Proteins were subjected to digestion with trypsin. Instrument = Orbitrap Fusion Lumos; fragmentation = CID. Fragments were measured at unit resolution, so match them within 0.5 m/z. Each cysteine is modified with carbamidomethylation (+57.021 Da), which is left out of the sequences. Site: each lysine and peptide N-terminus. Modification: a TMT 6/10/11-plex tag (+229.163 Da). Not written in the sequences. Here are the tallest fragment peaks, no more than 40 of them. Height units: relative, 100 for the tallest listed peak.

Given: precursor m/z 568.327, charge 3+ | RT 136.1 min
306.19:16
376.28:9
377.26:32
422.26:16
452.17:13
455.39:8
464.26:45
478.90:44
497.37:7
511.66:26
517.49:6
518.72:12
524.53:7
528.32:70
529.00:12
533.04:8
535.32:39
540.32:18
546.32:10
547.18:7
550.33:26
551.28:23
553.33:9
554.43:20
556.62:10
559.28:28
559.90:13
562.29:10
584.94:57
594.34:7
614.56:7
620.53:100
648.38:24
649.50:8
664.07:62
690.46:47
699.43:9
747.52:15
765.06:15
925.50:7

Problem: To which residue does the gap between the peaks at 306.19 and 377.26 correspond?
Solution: Gap: 71.07 | Match: alanine (A) | Residue mass: 71.04

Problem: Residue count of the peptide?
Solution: Residue count: 15.

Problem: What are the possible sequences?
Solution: TPSASGLLVLASAMR
Match confidence: 99%

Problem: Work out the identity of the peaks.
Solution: 620.53 [b11^2]; 528.32 [b9^2]; 664.07 [b12^2]; 584.94 [b10^2]; 690.46 [b13-18^2]; 464.26 [y4]; 478.90 [b8^2]; 535.32 [y5]; 377.26 [y3]; 559.28 [y11^2]; 550.33 [y11-18^2]; 648.38 [y6]; 306.19 [y2]; 747.52 [y7]; 765.06 [b14^2]; 699.43 [b13^2]; 649.50 [y6 isotope]; 497.37 [b3-18]